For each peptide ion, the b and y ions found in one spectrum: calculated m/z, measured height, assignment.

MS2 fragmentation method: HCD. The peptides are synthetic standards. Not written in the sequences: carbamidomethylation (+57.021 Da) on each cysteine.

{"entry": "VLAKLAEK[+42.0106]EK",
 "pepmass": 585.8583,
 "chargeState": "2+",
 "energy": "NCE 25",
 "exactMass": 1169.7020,
 "moz": [147.113,213.160,276.155,284.197,412.292,444.263,446.261,479.782,525.376,536.324,575.304,646.341,725.456,759.425,887.520,958.557,1024.604],
 "y": [29,38,7,10,6,25,8,100,9,49,11,44,18,88,26,52,20],
 "ion": ["y1","b2","y2","b3","b4","y7^2","y3","y8^2","b5","y9^2","y4","y5","b7","y6","y7","y8","b9"]}

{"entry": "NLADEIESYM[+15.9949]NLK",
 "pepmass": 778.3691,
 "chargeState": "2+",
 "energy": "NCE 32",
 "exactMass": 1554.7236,
 "moz": [147.113,228.134,260.197,299.171,374.240,414.198,521.275,543.241,656.325,684.339,771.371,785.368,900.413,1013.497,1142.540,1182.498,1257.567,1328.604],
 "y": [8,100,5,37,16,13,18,17,4,15,36,1,57,27,13,2,32,34],
 "ion": ["y1","b2","y2","b3","y3","b4","y4","b5","b6","y5","y6","b7","y7","y8","y9","b10","y10","y11"]}

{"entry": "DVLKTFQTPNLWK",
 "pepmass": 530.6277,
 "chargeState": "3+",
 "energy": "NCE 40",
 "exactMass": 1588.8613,
 "moz": [147.113,215.103,328.187,329.190,333.192,446.276,456.282,557.329,560.319,631.848,657.372,688.390,704.398,758.420,832.456,886.478,1033.547,1134.594],
 "y": [47,61,14,28,69,26,6,15,21,4,100,3,9,24,5,5,8,16],
 "ion": ["y1","b2","b3","y5^2","y2","y3","b4","b5","y4","y10^2","y5","y11^2","b6","y6","b7","y7","y8","y9"]}

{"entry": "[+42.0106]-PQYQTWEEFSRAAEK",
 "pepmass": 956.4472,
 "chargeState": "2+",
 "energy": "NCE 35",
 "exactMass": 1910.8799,
 "moz": [147.113,268.129,276.155,347.193,418.230,431.193,559.251,574.331,626.801,660.299,661.363,677.325,741.355,808.431,822.886,937.474,1066.516,1252.596,1353.643,1481.702,1644.765,1772.824],
 "y": [5,100,3,3,3,22,3,3,1,7,6,2,1,11,3,16,18,24,33,12,6,2],
 "ion": ["y1","b2","y2","y3","y4","b3","b4","y5","y10^2","b5","y6","y11^2","y12^2","y7","y13^2","y8","y9","y10","y11","y12","y13","y14"]}